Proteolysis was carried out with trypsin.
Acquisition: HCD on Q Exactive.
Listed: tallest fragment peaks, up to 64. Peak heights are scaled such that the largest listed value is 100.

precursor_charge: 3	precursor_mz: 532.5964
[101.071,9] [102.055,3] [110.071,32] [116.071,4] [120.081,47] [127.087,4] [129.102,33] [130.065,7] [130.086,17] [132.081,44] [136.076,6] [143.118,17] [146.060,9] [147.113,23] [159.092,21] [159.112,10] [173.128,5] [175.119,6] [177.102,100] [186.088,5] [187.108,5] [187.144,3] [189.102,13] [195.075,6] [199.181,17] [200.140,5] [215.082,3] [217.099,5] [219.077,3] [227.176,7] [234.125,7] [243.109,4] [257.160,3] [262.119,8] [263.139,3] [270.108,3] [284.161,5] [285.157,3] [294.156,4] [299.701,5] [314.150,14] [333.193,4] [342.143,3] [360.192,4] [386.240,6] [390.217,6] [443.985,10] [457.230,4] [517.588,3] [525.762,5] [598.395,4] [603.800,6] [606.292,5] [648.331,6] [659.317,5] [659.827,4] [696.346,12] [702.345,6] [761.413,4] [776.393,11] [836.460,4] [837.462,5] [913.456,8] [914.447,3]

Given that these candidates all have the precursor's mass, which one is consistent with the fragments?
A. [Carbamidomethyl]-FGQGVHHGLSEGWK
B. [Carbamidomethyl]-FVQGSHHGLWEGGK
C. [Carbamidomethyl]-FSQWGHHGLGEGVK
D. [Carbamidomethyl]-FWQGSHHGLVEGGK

A

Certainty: 0.85
Ion assignments: 177.102: a1 | 120.081: imm F | 129.102: y1-18 | 110.071: imm H | 147.113: y1 | 159.092: imm W | 130.086: y1-17 | 696.346: y13^2+ | 776.393: y7 | 101.071: imm Q | 913.456: y8 | 262.119: b2 | 234.125: a2 | 603.800: y11^2+ | 702.345: y6-17 | 390.217: y3 | 525.762: y9^2+ | 659.317: y12-17^2+ | 186.088: internal GQ | 606.292: y5 | 333.193: y2 | 360.192: y6^2+ | 243.109: internal GQG | 294.156: internal GVH | 457.230: y8^2+ | 285.157: internal QGV | 102.055: imm E